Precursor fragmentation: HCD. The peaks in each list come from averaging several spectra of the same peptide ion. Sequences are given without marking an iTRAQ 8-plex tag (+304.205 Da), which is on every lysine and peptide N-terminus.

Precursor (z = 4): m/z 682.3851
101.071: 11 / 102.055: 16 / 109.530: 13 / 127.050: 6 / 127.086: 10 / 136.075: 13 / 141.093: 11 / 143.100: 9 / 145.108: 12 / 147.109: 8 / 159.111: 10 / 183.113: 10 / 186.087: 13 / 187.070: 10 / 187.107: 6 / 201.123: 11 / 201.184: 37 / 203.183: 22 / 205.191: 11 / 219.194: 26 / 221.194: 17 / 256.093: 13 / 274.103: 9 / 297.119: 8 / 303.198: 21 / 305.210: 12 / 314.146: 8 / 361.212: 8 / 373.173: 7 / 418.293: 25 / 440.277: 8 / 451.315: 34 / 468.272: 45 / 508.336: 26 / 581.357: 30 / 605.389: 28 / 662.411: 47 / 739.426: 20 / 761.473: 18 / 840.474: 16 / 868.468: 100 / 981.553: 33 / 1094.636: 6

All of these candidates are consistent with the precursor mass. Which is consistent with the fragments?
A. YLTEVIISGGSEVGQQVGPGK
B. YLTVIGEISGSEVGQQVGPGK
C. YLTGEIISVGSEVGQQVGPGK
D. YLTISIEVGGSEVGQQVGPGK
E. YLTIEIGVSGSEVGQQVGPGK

C
Matched b and y ions by option: 8 for A, 8 for B, 12 for C, 8 for D and 9 for E.

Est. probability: 99%
Peaks accounted for: 451.315 (y1); 508.336 (y2); 605.389 (y3); 303.198 (y3^2+); 662.411 (y4); 761.473 (y5); 468.272 (b1); 581.357 (b2); 739.426 (b4); 868.468 (b5); 981.553 (b6); 1094.636 (b7); 440.277 (a1); 840.474 (a5); 159.111 (internal SV-28); 183.113 (internal IS-18); 186.087 (internal GQ); 187.070 (internal GE); 187.107 (internal SV); 201.123 (internal IS); 256.093 (internal GSE-18); 274.103 (internal GSE); 314.146 (internal GQQ); 373.173 (internal VGSE); 101.071 (imm Q); 102.055 (imm E); 136.075 (imm Y); 305.210 (cleaved tag)